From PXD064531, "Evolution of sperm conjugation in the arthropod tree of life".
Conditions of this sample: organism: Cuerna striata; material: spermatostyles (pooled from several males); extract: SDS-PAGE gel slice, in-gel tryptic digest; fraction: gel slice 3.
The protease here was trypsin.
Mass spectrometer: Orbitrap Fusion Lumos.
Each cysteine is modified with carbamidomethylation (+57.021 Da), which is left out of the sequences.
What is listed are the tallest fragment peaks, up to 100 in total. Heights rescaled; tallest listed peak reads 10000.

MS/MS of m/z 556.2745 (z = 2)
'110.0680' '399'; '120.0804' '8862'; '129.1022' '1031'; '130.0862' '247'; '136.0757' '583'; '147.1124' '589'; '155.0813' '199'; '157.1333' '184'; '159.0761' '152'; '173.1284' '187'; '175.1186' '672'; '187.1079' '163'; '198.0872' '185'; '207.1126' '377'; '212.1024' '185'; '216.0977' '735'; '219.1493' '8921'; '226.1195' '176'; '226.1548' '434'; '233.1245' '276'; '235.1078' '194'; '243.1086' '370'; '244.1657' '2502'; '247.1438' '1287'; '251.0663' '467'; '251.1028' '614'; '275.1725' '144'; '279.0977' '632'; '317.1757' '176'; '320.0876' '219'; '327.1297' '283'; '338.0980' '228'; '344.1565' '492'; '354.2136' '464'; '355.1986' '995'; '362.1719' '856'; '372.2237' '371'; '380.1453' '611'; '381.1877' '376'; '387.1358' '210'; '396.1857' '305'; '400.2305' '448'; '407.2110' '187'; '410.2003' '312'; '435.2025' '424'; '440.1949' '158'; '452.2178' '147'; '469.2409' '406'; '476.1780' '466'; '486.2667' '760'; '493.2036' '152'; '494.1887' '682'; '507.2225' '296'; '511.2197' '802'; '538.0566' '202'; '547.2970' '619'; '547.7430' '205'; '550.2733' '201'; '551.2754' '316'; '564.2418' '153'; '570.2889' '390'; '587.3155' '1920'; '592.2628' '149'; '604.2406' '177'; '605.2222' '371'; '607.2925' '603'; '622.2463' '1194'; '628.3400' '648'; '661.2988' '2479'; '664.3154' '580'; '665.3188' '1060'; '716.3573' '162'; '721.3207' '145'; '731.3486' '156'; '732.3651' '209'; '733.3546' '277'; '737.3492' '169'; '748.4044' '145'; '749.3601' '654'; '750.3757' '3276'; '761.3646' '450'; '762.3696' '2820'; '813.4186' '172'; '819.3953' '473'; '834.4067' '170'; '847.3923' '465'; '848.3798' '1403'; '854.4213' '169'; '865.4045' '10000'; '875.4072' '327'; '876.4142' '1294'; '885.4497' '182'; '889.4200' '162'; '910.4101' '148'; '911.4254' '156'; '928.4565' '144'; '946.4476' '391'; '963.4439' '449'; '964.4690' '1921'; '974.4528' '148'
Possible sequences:
  FVDYTNQPK (secure)
Explained intensity: 65%
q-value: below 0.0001
Protein: Enoyl-CoA delta isomerase 1, mitochondrial (g.27778, A0A1B6EQM4)
Observed mass: 1110.534 Da
Ion assignments: y7 at 865.4045 | a2 at 219.1493 | Imm-F at 120.0804 | y6 at 750.3757 | y2 at 244.1657 | y8 at 964.4690 | y5 at 587.3155 | y7-17 at 848.3798 | b2 at 247.1438 | y1-18 at 129.1022 | y3-17 at 355.1986 | b3 at 362.1719 | y4 at 486.2667 | internal DYTN at 494.1887 | internal DY at 279.0977 | internal DY-28 at 251.1028 | internal DYT at 380.1453 | y1 at 147.1124 | Imm-Y at 136.0757 | b3-18 at 344.1565 | y7-18 at 847.3923 | y3-18 at 354.2136 | y2-18 at 226.1548 | y4-17 at 469.2409 | y5-17 at 570.2889 | y3 at 372.2237 | internal NQ at 243.1086 | b4-18 at 507.2225 | y6-17 at 733.3546 | y1-17 at 130.0862 | y6-18 at 732.3651 | internal QP at 226.1195
Probably mixed in: TGGM(ox)SDFPQR, 2+, precursor 556.25. Ions: b2 at 159.0761 | y1 at 175.1186 | b3 at 216.0977 | y3 at 400.2305 | y4 at 547.2970 | y6 at 749.3601